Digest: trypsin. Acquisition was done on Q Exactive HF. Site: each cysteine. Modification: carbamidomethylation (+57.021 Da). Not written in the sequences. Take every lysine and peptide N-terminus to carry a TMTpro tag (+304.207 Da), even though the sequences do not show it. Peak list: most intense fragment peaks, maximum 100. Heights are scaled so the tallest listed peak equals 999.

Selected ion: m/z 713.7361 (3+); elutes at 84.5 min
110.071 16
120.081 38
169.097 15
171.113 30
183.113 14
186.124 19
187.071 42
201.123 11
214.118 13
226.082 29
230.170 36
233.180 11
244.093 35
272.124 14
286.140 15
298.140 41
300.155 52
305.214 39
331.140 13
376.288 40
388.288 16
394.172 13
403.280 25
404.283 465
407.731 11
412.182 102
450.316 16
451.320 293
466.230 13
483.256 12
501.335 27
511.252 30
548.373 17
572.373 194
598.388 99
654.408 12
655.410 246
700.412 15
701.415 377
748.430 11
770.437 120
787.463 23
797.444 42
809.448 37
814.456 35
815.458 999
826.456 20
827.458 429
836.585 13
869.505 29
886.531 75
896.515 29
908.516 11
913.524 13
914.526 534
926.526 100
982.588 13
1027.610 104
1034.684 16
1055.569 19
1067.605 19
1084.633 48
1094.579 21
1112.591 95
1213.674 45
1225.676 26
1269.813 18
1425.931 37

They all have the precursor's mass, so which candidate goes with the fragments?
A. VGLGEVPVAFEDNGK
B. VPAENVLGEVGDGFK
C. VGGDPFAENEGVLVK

Result: B, VPAENVLGEVGDGFK.

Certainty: 99%
Assigned peaks: 120.081 is imm F, 169.097 is int(PA), 171.113 is int(LG), 186.124 is int(NV-CO), 187.071 is int(GE), 214.118 is int(NV), 226.082 is int(EN-H2O), 244.093 is int(EN), 272.124 is int(VGD), 286.140 is int(GEV), 298.140 is int(PAE), 300.155 is int(LGE), 305.214 is cleaved tag, 376.288 is a1, 404.283 is b1, 412.182 is int(PAEN), 451.320 is y1, 501.335 is b2, 511.252 is int(PAENV), 572.373 is b3, 598.388 is y2, 655.410 is y3, 701.415 is b4, 770.437 is y4, 787.463 is a5, 797.444 is b5-H2O, 809.448 is y5-H2O, 815.458 is b5, 827.458 is y5, 886.531 is a6, 896.515 is b6-H2O, 908.516 is y6-H2O, 914.526 is b6, 926.526 is y6, 1027.610 is b7, 1055.569 is y7, 1067.605 is b8-NH3, 1084.633 is b8, 1094.579 is y8-H2O, 1112.591 is y8, 1213.674 is b9, 1225.676 is y9